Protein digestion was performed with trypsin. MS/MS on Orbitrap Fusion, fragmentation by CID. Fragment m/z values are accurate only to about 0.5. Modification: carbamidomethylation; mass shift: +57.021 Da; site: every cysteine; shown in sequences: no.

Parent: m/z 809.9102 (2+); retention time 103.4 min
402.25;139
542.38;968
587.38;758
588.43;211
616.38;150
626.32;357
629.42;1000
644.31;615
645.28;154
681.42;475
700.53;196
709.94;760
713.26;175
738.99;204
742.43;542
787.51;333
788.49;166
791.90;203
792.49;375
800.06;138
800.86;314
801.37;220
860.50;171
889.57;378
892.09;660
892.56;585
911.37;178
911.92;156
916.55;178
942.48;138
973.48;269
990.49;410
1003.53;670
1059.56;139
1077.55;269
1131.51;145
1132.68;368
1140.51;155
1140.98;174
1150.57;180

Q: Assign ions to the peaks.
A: 542.38 -> y(5) | 629.42 -> y(6) +S | 742.43 -> y(7) +L | 889.57 -> y(8) +F | 1003.53 -> y(9) +N | 1150.57 -> y(10) +F | 681.42 -> y(12)²⁺ +PN | 709.94 -> y(13)²⁺ +G | 616.38 -> b(6) | 990.49 -> b(9) +NFL | 1077.55 -> b(10) +S | 713.26 -> b(7)-NH3 | 973.48 -> b(9)-NH3 | 1059.56 -> b(10)-H2O | 800.86 -> parent-H2O²⁺

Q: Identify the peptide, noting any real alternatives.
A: AEGPNFNFLSPLNAK (near certain)